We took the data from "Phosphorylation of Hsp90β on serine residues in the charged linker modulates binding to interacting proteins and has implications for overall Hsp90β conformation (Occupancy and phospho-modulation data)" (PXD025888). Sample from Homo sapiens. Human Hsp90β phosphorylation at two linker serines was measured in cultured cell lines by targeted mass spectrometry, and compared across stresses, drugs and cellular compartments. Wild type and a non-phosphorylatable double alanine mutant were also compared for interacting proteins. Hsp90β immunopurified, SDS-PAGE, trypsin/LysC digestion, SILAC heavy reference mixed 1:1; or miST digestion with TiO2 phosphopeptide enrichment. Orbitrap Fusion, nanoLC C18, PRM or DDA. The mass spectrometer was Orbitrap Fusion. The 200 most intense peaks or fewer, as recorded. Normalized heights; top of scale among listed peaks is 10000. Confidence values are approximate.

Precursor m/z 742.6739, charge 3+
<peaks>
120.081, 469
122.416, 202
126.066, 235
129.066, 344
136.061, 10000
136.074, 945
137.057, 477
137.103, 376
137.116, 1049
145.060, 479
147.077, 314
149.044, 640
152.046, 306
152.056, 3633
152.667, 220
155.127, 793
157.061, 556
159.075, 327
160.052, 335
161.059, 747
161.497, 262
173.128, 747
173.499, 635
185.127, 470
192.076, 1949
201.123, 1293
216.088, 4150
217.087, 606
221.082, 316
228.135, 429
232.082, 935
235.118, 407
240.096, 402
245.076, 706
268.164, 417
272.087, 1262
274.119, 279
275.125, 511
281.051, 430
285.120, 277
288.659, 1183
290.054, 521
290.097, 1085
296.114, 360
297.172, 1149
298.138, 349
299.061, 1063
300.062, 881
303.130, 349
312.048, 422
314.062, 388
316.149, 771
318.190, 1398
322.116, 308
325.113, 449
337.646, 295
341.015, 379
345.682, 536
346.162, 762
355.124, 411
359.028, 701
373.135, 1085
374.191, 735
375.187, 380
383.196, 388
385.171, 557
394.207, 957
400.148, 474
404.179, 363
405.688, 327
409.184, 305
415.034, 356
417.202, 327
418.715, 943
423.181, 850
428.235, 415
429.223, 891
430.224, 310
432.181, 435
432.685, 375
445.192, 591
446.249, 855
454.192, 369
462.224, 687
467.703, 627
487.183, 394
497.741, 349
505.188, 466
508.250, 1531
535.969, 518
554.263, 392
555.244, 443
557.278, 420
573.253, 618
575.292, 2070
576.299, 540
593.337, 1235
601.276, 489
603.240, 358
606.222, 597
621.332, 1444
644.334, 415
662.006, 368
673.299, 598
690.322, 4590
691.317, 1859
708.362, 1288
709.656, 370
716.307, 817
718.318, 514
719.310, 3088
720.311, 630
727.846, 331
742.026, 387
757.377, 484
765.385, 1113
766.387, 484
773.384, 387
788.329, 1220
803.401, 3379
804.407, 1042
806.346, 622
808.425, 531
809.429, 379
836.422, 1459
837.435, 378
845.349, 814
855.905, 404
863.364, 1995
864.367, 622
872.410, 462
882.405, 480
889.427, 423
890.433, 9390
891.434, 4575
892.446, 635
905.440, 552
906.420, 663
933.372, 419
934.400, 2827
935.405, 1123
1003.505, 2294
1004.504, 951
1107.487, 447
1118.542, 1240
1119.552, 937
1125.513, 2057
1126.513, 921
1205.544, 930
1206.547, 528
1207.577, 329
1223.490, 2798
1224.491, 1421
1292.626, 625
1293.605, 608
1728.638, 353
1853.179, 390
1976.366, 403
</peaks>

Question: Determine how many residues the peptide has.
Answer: Residue count: 20.

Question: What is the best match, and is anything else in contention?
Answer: R(+10)TGS(ph)NISGASSDISLDEQYK(+8)
ID confidence: 90%
Also possible: R(+10)T(ph)GSNISGASSDISLDEQYK(+8) 5%
Too few site-determining ions to place the modification firmly.

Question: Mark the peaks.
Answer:
890.433 → y7
690.322 → y5
891.434 → y7 13C
803.401 → y6
719.310 → b6
934.400 → b9
1223.490 → b12
575.292 → y4
1125.513 → b12-H3PO4
863.364 → b8
691.317 → a6
508.250 → b5-H3PO4
836.422 → b9-H3PO4
621.332 → b6-H3PO4
1224.491 → b12 13C
318.190 → y2
201.123 → int IS
708.362 → b7-H3PO4
272.087 → int SSD-H2O
1118.542 → y9
788.329 → b7-H2O
935.405 → b9 13C
765.385 → b8-H3PO4
290.097 → int SSD
373.135 → int DEQ
137.116 → y1-H2O
804.407 → y6 13C
394.207 → b4-H3PO4
136.074 → imm(Y)
418.715 → b9-H3PO4(2+)
1119.552 → y9 13C
1126.513 → b12-H3PO4 13C
429.223 → y3-NH3
446.249 → y3
423.181 → b8-H2O(2+)
845.349 → b8-H2O
155.127 → y1
316.149 → int SDI
173.128 → int IS-CO
245.076 → int DE
892.446 → y7 13C2
720.311 → b6 13C
467.703 → b9(2+)
806.346 → b7
864.367 → b8 13C
673.299 → y5-NH3
606.222 → b5
445.192 → int SLDE
576.299 → y4 13C
766.387 → b8-H3PO4 13C
145.060 → int SG
432.181 → b8(2+)
228.135 → int NI
557.278 → y4-H2O
268.164 → b2
428.235 → y3-H2O
355.124 → int DEQ-H2O
383.196 → b8-H3PO4(2+)
837.435 → b9-H3PO4 13C
432.685 → b8(2+) 13C
603.240 → b12-H2O(2+)
298.138 → int SDI-H2O
303.130 → int SGAS
129.066 → int GA
159.075 → int TG
430.224 → y3-NH3 13C